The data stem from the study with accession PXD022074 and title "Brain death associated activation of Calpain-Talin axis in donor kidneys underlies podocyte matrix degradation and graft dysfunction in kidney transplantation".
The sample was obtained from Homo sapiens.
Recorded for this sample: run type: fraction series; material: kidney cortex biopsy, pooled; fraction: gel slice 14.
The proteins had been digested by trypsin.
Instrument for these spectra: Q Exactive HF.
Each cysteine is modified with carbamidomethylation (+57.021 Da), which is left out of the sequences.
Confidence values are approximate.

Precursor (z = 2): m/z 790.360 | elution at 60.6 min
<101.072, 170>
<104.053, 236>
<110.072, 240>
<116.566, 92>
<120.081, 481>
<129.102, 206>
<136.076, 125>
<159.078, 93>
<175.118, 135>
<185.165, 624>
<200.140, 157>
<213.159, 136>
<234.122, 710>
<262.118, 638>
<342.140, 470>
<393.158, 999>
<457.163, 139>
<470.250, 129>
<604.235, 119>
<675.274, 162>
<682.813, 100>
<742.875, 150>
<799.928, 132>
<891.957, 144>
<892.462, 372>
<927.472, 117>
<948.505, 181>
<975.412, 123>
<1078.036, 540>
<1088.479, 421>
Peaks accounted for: y3 +HAD at 342.14, y4 +D at 457.16, y5 +F at 604.24, y6 +A at 675.27, y9 +NSV at 975.41, b2 +NF at 262.12, b3 +M at 393.16, a2 at 234.12, internal-VI-CO at 185.17, internal-VI at 213.16, immonium M at 104.05, immonium H at 110.07, immonium F at 120.08
Peptide matches:
#1 NFMVINSVAFDHAD - 0.99
Chemical formula: C70H102N18O22S | Monoisotopic mass: 1578.7137 Da | Cleavages seen: 7 of 13 | Observed mass: 1578.705 Da | Cleavage: one end was not made by the enzyme | Order not fixed by the main ion series: N1-F2, V4-I5, N6-V8, H12-D14